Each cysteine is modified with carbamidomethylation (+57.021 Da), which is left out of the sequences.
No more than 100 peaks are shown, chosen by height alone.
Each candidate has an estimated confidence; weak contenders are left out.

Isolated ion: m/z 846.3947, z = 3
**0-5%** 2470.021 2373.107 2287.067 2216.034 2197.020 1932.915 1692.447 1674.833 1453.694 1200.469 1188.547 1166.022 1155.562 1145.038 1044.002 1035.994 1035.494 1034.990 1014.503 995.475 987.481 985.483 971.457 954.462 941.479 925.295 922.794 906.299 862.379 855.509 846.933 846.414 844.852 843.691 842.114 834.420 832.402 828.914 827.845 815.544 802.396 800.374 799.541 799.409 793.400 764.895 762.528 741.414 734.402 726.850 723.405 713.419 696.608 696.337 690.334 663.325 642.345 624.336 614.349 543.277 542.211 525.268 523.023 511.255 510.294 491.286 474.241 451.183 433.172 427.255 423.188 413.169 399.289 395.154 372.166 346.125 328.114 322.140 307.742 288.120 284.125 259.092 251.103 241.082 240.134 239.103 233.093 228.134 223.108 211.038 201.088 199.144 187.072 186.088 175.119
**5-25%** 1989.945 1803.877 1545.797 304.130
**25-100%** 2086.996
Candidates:
1) YSAEPGEEEPAWVQTERQQFR (90%)
Mods: none
Chemical formula: C111H161N31O38
Theoretical neutral mass: 2536.1619 Da
Precursor mass error: +0.2 ppm
Bonds covered: 10 of 20
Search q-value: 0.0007
Protein: Reticulocalbin-3 (RCN3, Q96D15)
Protein positions: 230-250
Residues whose order the peaks leave open: Y1-S2, P10-E16, R17-F20
Fragment annotation: [(175.119, "y1"), (187.072, "GE internal"), (201.088, "AE internal"), (223.108, "a2"), (228.134, "VQ internal"), (233.093, "b2-H2O"), (241.082, "EE-H2O internal"), (251.103, "b2"), (259.092, "EE internal"), (284.125, "EPG internal"), (288.120, "SAE internal"), (304.130, "b3-H2O"), (322.140, "b3"), (413.169, "EPGE internal"), (423.188, "a4"), (433.172, "b4-H2O"), (451.183, "b4"), (474.241, "y7-NH3^2+"), (542.211, "PGEEE internal"), (734.402, "y5"), (764.895, "y12-NH3^2+"), (828.914, "y13-H2O^2+"), (995.475, "y16^2+"), (1034.990, "y17-H2O^2+"), (1035.494, "y17-NH3^2+"), (1035.994, "y17-NH3^2+ M+1"), (1044.002, "y17^2+"), (1545.797, "y12"), (1674.833, "y13"), (1803.877, "y14"), (1932.915, "y15"), (1989.945, "y16"), (2086.996, "y17"), (2216.034, "y18"), (2287.067, "y19")]

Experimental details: The biological material was derived from Homo sapiens. Conditions of this sample: strain: Fibro-iPSC; material: cells; treatment: untreated; extract: MHC class I immunoprecipitation (W6/32). There was no protease digestion in this experiment. The mass spectrometer used for acquisition was Q Exactive HF.